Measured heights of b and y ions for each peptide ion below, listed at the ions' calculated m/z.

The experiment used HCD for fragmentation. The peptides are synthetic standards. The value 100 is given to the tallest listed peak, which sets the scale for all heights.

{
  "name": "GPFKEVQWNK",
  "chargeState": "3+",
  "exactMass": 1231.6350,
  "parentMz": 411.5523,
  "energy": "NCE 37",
  "mzs": [147.113, 155.081, 261.156, 302.150, 447.235, 466.253, 559.287, 575.294, 658.356, 674.362, 803.405, 931.500],
  "intensities": [57, 59, 100, 20, 68, 15, 44, 14, 11, 19, 35, 5],
  "label": ["y1", "b2", "y2", "b3", "y3", "y7(2+)", "b5", "y4", "b6", "y5", "y6", "y7"]
}

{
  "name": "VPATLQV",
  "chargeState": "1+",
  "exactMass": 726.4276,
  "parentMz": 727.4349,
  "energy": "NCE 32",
  "mzs": [197.128, 246.145, 268.166, 359.229, 369.213, 460.277, 482.297, 531.314, 610.356, 628.366],
  "intensities": [45, 47, 39, 12, 100, 9, 67, 3, 76, 77],
  "label": ["b2", "y2", "b3", "y3", "b4", "y4", "b5", "y5", "b6", "y6"]
}

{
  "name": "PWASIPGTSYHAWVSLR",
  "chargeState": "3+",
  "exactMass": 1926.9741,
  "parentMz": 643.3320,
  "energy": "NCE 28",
  "mzs": [175.119, 284.139, 355.176, 375.235, 434.743, 442.208, 474.303, 555.293, 559.791, 599.288, 610.315, 634.807, 638.825, 660.383, 687.352, 731.420, 743.894, 787.410, 822.928, 868.479, 915.968, 1031.542, 1118.574, 1276.643, 1373.696],
  "intensities": [2, 25, 10, 4, 4, 6, 3, 3, 1, 2, 2, 2, 2, 8, 100, 10, 7, 7, 22, 7, 5, 2, 2, 2, 10],
  "label": ["y1", "b2", "b3", "y3", "y7(2+)", "b4", "y4", "b5", "y9(2+)", "b11(2+)", "y10(2+)", "b12(2+)", "y11(2+)", "y5", "y12(2+)", "y6", "y13(2+)", "y14(2+)", "y15(2+)", "y7", "y16(2+)", "y8", "y9", "y11", "y12"]
}

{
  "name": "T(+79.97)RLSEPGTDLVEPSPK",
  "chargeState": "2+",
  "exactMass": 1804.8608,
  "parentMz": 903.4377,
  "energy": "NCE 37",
  "mzs": [147.113, 244.166, 331.198, 428.250, 557.293, 570.301, 656.361, 769.445, 812.931, 1037.430, 1042.542, 1139.594, 1355.669],
  "intensities": [13, 100, 16, 54, 8, 8, 3, 8, 8, 1, 1, 11, 2],
  "label": ["y1", "y2", "y3", "y4", "y5", "y11(2+)", "y6", "y7", "y15(2+)", "b9", "y10", "y11", "y13"]
}

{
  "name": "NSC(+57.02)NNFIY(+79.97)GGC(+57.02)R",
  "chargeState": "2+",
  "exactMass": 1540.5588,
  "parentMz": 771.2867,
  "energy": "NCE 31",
  "mzs": [175.119, 202.082, 335.150, 362.113, 392.171, 449.193, 476.156, 590.199, 692.222, 737.267, 805.306, 952.375, 1066.418, 1180.461, 1340.491],
  "intensities": [7, 9, 3, 14, 3, 40, 6, 3, 100, 7, 82, 51, 32, 29, 4],
  "label": ["y1", "b2", "y2", "b3", "y3", "y4", "b4", "b5", "y5", "b6", "y6", "y7", "y8", "y9", "y10"]
}

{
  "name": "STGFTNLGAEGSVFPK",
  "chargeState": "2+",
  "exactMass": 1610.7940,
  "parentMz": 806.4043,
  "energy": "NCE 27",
  "mzs": [147.113, 189.087, 244.166, 246.108, 391.234, 393.177, 490.302, 494.225, 577.334, 608.267, 610.320, 634.356, 683.854, 712.364, 721.352, 763.398, 778.373, 834.436, 849.410, 891.457, 978.453, 1004.541, 1118.584, 1219.632, 1366.700, 1368.643, 1423.722],
  "intensities": [3, 7, 37, 9, 21, 7, 3, 6, 3, 4, 1, 16, 2, 2, 13, 15, 2, 14, 1, 100, 1, 23, 25, 28, 2, 2, 4],
  "label": ["y1", "b2", "y2", "b3", "y3", "b4", "y4", "b5", "y5", "b6", "y12(2+)", "y6", "y13(2+)", "y14(2+)", "b7", "y7", "b8", "y8", "b9", "y9", "b10", "y10", "y11", "y12", "y13", "b14", "y14"]
}

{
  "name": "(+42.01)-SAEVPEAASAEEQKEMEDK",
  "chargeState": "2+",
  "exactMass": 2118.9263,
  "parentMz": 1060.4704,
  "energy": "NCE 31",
  "mzs": [147.113, 201.087, 262.140, 330.130, 391.182, 429.198, 522.223, 651.265, 726.330, 733.327, 779.360, 797.849, 846.375, 895.909, 907.419, 1036.462, 1165.504, 1236.541, 1323.573, 1394.610, 1465.647, 1594.690, 1691.743],
  "intensities": [2, 37, 6, 100, 2, 16, 5, 4, 1, 5, 4, 1, 41, 5, 4, 4, 4, 5, 9, 7, 5, 2, 24],
  "label": ["y1", "b2", "y2", "b3", "y3", "b4", "y4", "y5", "b7", "y13(2+)", "y6", "y14(2+)", "y15(2+)", "y16(2+)", "y7", "y8", "y9", "y10", "y11", "y12", "y13", "y14", "y15"]
}